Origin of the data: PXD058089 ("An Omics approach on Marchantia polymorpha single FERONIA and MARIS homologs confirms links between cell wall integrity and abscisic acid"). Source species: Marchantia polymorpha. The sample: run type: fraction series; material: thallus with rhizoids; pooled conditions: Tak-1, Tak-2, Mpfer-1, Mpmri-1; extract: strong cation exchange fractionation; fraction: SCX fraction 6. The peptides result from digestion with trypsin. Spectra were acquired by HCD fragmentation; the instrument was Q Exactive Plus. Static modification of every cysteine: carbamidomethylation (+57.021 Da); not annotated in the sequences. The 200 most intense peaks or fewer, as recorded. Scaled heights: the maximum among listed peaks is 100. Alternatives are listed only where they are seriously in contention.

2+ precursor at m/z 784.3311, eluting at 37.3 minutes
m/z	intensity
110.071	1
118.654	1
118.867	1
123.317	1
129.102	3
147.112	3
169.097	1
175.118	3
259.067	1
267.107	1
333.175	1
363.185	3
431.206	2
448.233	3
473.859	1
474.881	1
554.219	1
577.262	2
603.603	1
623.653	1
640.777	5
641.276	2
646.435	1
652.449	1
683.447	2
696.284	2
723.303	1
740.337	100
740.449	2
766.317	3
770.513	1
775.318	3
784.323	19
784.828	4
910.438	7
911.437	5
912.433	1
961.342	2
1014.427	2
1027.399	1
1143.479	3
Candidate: GTEHEDEYMISEK (probable, 90%)
Molecular formula: C65H98N16O27S
Calculated monoisotopic mass: 1566.6508 Da
Explained intensity: 26%
Bonds covered: 6 of 12
Protein match: Trafficking protein particle complex subunit (AXG93_4225s1190, A0A176WU32)
Location: 83-95
Precursor neutral mass: 1566.648 Da
Order taken from the database: G1-E3, D6-Y8, M9-I10, S11-E12
Interpreted peaks:
- imm. H, 110.071
- y(1)-H2O+, 129.102
- y(1)+, 147.112
- y(3)+, 363.185
- b(5)+, 554.219
- y(10)++, 640.777
- y(10)++ iso1, 641.276
- y(11)-H2O++, 696.284
- precursor-H2O++, 775.318
- precursor++, 784.323
- precursor++ iso1, 784.828
- b(8)+, 961.342
- y(8)+, 1014.427
- y(9)+, 1143.479